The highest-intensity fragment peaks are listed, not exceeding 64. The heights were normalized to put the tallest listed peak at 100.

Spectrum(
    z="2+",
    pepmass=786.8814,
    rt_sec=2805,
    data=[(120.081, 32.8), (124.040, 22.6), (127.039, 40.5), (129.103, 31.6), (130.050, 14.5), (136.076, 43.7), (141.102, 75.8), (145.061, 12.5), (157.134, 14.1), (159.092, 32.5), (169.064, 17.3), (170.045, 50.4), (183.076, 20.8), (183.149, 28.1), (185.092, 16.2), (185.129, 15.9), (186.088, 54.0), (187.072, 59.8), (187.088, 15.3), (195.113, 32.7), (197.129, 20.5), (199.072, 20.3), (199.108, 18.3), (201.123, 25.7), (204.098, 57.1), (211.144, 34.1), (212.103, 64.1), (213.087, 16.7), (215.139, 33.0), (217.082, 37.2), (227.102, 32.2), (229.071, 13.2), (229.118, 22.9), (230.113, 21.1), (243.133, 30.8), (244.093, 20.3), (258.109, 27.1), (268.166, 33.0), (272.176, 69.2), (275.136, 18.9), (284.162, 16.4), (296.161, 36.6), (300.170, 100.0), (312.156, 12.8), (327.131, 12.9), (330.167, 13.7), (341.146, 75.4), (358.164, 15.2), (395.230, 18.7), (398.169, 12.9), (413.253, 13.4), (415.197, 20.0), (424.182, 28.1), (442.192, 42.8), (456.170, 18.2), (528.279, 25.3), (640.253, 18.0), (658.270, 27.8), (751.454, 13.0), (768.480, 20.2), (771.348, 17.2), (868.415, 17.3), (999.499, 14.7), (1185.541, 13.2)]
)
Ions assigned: immonium W = 159.092 | y2-H2O = 186.088 | y2-NH3 = 187.072 | y2 = 204.098 | y3-NH3 = 258.109 | a2 = 272.176 | y3 = 275.136 | b2 = 300.170 | internal-SEI-H2O = 312.156 | internal-DPN = 327.131 | internal-SEI = 330.167 | internal-PNE = 341.146 | b3 = 413.253 | internal-WLD = 415.197 | internal-PNET = 442.192 | internal-DPNE = 456.170 | b4 = 528.279 | internal-PNETSE = 658.270 | b7 = 868.415 | b10 = 1185.541
Candidate peptides:
1. IWLDPNETSEIANA 0.99
Modifications: none; Calculated mass: 1571.7468 Da; Error: +1.0 ppm; Intensity explained: 38%; Cleavages seen: 7 of 13; Cleavage: one end was not made by the enzyme; Residues whose order the peaks leave open: I1-W2, P5-E7, T8-E10, N13-A14

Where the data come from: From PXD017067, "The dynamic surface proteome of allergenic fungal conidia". Sample details: organism: Alternaria alternata; material: resting conidia. The proteins underwent trypsin digestion. MS used: Q Exactive.